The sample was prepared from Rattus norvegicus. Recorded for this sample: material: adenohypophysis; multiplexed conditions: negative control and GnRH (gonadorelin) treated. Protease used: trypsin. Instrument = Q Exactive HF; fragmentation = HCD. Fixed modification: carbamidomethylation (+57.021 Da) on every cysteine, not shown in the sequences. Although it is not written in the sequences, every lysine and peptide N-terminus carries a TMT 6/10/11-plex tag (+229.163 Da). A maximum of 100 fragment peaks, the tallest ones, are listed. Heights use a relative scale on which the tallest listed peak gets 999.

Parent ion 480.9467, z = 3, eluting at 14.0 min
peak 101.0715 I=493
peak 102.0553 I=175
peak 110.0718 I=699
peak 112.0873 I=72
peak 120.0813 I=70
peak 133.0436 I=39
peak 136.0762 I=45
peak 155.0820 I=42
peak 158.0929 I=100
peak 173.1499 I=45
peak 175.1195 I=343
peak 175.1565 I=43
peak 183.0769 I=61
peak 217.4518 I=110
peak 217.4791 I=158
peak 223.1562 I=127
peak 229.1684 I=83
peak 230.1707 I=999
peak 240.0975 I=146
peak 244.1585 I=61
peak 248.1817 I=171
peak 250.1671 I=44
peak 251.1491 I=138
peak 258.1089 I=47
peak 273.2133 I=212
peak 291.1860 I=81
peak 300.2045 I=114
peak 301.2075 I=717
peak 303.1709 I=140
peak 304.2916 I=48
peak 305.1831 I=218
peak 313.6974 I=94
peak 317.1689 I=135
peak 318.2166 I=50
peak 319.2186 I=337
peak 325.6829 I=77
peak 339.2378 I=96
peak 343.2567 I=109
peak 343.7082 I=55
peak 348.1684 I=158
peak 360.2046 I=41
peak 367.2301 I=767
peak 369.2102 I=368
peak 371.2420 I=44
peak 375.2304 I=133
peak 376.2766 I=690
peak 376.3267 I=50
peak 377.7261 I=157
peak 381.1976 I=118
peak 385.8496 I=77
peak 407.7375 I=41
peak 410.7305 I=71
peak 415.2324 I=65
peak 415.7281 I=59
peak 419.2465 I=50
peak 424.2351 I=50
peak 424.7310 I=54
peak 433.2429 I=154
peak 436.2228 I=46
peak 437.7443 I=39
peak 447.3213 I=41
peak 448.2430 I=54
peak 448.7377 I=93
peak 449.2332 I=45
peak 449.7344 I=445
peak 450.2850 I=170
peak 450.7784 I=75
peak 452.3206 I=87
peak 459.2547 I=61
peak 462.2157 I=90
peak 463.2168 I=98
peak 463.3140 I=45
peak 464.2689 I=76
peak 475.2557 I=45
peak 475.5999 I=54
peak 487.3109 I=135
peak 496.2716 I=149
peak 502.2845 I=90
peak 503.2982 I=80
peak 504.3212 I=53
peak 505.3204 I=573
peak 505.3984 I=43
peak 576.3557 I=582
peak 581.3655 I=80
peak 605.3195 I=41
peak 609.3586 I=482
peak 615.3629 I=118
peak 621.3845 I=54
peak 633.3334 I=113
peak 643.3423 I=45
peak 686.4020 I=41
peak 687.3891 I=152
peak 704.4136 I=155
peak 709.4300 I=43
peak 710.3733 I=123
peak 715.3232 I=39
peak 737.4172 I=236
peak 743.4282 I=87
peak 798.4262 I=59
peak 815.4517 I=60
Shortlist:
1. HLEQQAEK: 98%
Modified residues: only the fixed ones
Theoretical neutral mass: 1439.8138 Da
Precursor mass error: +3.1 ppm
Bond coverage: 6 of 7
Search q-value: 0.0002
Protein: GRB10 interacting GYF protein 2 (Gigyf2, A0A096MKC0)
Location: 491-498
Protein's organism: Rattus norvegicus
Stretches of unproven order: L2-E3
Annotated peaks: 101.0715 is Q immonium, 102.0553 is E immonium, 110.0718 is H immonium, 230.1707 is tag ion, 244.1585 is y2-H2O++, 305.1831 is b3++, 339.2378 is a1, 343.7082 is y4-H2O++, 360.2046 is b4-H2O++, 367.2301 is b1, 369.2102 is b4++, 376.2766 is y1, 407.7375 is y5-H2O++, 424.2351 is b5-H2O++, 424.7310 is b5-NH3++, 433.2429 is b5++, 452.3206 is a2, 487.3109 is y2-H2O, 505.3204 is y2, 576.3557 is y3, 581.3655 is a3, 609.3586 is b3, 686.4020 is y4-H2O, 687.3891 is y4-NH3, 704.4136 is y4, 737.4172 is b4, 815.4517 is y5-NH3